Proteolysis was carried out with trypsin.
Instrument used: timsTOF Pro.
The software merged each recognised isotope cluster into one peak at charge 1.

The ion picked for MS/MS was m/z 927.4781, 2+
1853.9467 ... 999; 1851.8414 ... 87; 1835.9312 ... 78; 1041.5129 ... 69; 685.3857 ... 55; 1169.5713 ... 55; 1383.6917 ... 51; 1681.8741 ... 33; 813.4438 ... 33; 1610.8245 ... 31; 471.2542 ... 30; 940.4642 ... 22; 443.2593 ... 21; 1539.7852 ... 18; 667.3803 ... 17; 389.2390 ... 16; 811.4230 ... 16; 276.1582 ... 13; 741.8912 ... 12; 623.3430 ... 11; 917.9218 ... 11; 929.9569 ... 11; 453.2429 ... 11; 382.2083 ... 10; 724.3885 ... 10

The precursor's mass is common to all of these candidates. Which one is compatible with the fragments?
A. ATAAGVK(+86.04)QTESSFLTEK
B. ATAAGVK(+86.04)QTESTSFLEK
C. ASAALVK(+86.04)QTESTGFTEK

Chosen: B (ATAAGVK(+86.04)QTESTSFLEK). Match counts for b and y ions: 14 for A, 16 for B and 1 for C.

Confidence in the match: strong
Peak annotations:
- y2, 276.1582
- y3, 389.2390
- y5, 623.3430
- y6, 724.3885
- y7, 811.4230
- y8, 940.4642
- y9, 1041.5129
- y10, 1169.5713
- y11, 1383.6917
- y12^2, 741.8912
- y13, 1539.7852
- y14, 1610.8245
- y15, 1681.8741
- b6, 471.2542
- b7, 685.3857
- b8, 813.4438
- b6-H2O, 453.2429
- b7-H2O, 667.3803
- a6, 443.2593
- precursor, 1853.9467